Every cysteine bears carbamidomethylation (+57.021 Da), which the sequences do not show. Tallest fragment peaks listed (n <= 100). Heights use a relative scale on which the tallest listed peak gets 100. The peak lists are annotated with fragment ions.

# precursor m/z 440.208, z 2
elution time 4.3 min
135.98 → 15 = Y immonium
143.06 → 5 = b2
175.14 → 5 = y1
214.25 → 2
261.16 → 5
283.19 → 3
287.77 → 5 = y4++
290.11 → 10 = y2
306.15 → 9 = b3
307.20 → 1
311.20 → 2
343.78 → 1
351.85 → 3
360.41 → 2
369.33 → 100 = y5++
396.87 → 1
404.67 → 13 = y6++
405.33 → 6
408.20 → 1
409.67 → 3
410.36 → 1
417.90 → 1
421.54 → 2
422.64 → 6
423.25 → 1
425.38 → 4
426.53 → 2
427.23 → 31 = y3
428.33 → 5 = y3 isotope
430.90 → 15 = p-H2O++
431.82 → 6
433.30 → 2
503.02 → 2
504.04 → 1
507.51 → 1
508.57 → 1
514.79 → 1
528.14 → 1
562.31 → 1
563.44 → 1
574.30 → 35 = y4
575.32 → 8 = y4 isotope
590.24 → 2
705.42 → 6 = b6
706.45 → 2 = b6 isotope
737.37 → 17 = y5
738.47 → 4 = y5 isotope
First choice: AAYFHDR 99%
Modifications: none | Bond coverage: 6 of 6 | Organism: Trypanosoma brucei

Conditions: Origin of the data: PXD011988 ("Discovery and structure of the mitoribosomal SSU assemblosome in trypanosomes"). The material is from Trypanosoma brucei brucei TREU927. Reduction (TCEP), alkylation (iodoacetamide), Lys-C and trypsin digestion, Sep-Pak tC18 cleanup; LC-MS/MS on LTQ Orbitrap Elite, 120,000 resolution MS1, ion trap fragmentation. Sample conditions: strain: TREU927; material: affinity-purified mitoribosomal small subunit assembly intermediate. Peptides were produced with trypsin as the protease. Spectra were acquired on LTQ Orbitrap Elite. Fragment masses are of low resolution, good to about 0.5 m/z.